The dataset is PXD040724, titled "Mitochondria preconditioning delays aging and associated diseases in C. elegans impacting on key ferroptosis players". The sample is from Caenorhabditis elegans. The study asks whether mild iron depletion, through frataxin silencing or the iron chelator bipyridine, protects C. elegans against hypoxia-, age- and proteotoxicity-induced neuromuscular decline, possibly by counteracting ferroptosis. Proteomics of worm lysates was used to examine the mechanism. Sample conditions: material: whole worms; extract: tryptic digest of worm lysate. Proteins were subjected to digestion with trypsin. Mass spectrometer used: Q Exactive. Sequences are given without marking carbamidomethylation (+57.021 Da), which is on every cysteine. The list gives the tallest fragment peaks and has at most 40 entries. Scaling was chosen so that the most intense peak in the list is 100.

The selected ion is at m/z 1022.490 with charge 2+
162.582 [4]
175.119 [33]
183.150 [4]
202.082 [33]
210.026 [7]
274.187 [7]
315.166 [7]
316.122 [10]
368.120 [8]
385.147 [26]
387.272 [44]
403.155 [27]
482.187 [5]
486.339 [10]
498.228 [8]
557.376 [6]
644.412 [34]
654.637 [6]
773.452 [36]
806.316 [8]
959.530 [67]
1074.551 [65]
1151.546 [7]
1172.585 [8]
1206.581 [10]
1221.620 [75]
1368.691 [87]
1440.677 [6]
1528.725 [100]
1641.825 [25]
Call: SNNSLCFFDWESAVLVR 0.90
Chemical formula: C91H134N24O28S
Calculated monoisotopic mass: 2042.9520 Da
Intensity explained: 92%
Backbone bonds with an ion: 15 of 16
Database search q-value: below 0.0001
Observed mass: 2042.965 Da
Fragment annotation:
y12	1528.73
y11	1368.69
y10	1221.62
y8	959.53
y9	1074.55
y3	387.27
y7	773.45
y6	644.41
b2	202.08
y1	175.12
b4	403.16
b4-18	385.15
y13	1641.83
y4	486.34
b3	316.12
b7-17	806.32
b5-18	498.23
internal NSL	315.17
y2	274.19
y5	557.38